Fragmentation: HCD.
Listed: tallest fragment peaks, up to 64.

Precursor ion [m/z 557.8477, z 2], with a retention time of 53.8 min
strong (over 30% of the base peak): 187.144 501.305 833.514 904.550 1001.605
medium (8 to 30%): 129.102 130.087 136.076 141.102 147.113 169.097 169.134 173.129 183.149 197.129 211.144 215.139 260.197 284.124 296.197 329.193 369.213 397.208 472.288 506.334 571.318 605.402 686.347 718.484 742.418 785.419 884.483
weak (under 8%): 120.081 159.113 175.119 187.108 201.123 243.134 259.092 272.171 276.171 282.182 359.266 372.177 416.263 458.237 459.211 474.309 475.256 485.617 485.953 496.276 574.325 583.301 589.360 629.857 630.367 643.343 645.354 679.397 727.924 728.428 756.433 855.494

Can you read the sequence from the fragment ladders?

The precursor has m/z 557.8477 and charge 2+, which gives a neutral mass of 1113.681 Da.

Reading the y ions from the C-terminus, with water plus a proton (19.018) as the start:
y1 147.113: +128.095 = K
y2 260.197: +113.084 = L/I
y3 359.266: +99.069 = V
y4 506.334: +147.068 = F
y5 605.402: +99.068 = V
y6 718.484: +113.082 = L/I
y7 833.514: +115.030 = D
y8 904.550: +71.036 = A
y9 1001.605: +97.055 = P
Going from the last y ion to the whole peptide (MH+): 113.08 = L/I

Series: b; read from: N-terminus; start: a proton (1.007):
b2 211.144: +210.137 = a gap that could be L/I + P
b3 282.182: +71.038 = A
b4 397.208: +115.026 = D
b(n) 756.433: +359.225 = a gap that this step does not resolve
b(n) 855.494: +99.061 = V
Delta mass, final b ion to full peptide (MH+ minus water): 241.18 = a gap that could be K + L/I

Peptide: IPADIVFVLK | calculated mass: 1113.680 Da. Caveat: nothing in these steps tells L from I.

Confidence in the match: 99%
Peak annotations:
- 147.113: y1
- 260.197: y2
- 359.266: y3
- 506.334: y4
- 605.402: y5
- 718.484: y6
- 833.514: y7
- 904.550: y8
- 1001.605: y9
- 501.305: y9^2
- 211.144: b2
- 282.182: b3
- 397.208: b4
- 756.433: b7
- 855.494: b8
- 129.102: y1-18
- 130.087: y1-17
- 183.149: a2
- 369.213: a4
- 141.102: internal-PA-28
- 169.097: internal-PA
- 284.124: internal-PAD
- 475.256: internal-DIVF
- 496.276: internal-PADIV
- 643.343: internal-PADIVF
- 120.081: imm F